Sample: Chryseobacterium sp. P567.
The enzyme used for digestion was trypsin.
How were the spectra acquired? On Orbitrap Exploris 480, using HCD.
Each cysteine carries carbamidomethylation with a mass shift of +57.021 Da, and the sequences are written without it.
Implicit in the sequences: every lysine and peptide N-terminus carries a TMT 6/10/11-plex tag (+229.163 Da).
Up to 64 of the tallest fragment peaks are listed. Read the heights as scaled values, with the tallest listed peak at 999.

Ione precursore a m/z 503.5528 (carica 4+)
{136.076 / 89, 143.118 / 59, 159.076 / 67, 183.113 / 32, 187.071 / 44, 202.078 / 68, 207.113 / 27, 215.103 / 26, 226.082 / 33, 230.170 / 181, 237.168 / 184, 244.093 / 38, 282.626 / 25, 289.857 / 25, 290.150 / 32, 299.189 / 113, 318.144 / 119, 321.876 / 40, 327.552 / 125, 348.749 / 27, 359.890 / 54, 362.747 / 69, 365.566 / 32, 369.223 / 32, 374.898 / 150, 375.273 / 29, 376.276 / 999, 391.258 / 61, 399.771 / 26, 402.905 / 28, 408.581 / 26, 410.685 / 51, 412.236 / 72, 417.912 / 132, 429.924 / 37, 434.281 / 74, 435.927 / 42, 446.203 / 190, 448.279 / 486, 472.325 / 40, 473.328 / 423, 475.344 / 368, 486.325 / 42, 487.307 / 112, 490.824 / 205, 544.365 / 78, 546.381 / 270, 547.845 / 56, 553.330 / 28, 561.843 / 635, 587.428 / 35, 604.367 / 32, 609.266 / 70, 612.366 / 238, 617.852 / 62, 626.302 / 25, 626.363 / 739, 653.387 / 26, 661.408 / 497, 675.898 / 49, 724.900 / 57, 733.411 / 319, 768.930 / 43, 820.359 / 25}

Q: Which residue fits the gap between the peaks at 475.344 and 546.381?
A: The interval measures 71.037 and matches alanine (A), residue mass 71.037.

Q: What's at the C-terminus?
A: Lysine (K).

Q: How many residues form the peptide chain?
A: The peptide has 12 residues.

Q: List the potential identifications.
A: KHGNINEVDAVK, probability 99%

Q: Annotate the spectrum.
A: 159.076 (DA-CO internal) | 187.071 (DA internal) | 215.103 (VD internal) | 226.082 (NE-H2O internal) | 230.170 (whole tag) | 244.093 (NE internal) | 299.189 (b_4(3+)) | 362.747 (b_2(2+)) | 374.898 (b_6(3+)) | 376.276 (y_1) | 391.258 (b_3(2+)) | 417.912 (b_7(3+)) | 448.279 (b_4(2+)) | 475.344 (y_2) | 546.381 (y_3) | 553.330 (b_6-NH3(2+)) | 561.843 (b_6(2+)) | 587.428 (b_1) | 617.852 (b_7-NH3(2+)) | 626.363 (b_7(2+)) | 661.408 (y_4) | 675.898 (b_8(2+)) | 724.900 (b_9-NH3(2+)) | 733.411 (b_9(2+)) | 768.930 (b_10(2+))

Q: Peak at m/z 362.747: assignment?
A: m/z 362.747, ion b_2(2+), the first 2 residues (KH), charge 2+.